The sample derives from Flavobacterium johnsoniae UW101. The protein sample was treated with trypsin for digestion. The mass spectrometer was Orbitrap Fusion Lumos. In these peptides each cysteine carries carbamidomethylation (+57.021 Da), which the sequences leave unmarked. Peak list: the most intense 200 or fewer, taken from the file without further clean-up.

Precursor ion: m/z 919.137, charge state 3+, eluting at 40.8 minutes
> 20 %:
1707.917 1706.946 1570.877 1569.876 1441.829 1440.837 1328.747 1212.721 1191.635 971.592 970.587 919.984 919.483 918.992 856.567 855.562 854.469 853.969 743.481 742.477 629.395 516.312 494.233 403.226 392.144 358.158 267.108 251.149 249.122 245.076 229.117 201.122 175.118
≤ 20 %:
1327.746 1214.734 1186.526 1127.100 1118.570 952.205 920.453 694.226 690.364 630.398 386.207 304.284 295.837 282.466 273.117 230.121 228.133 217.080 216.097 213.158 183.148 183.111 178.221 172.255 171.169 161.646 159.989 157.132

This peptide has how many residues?
Length: 23 residues.

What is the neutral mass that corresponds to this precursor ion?
2754.389 Da, which is the difference m/z − 1.00728 multiplied by 3.

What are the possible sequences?
LDEFSTENIHELDNKDILLIIDR 99%

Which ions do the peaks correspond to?
229.117 = b2, 855.562 = y7, 175.118 = y1, 970.587 = y8, 742.477 = y6, 245.076 = int(DE), 1212.721 = y10, 201.122 = a2, 267.108 = int(HE), 853.969 = y14++, 1440.837 = y12, 1441.829 = y12 13C, 1570.877 = y13 13C, 516.312 = y4, 629.395 = y5, 856.567 = y7 13C, 854.469 = y14++ 13C, 358.158 = b3, 971.592 = y8 13C, 1706.946 = y14, 743.481 = y6 13C, 1569.876 = y13, 1328.747 = y11 13C, 494.233 = int(ENIH), 403.226 = y3, 251.149 = int(IH), 392.144 = int(DEF), 1186.526 = b10, 1327.746 = y11, 217.080 = int(DE-CO), 630.398 = y5 13C, 273.117 = y2-NH3, 228.133 = int(NI), 230.121 = b2 13C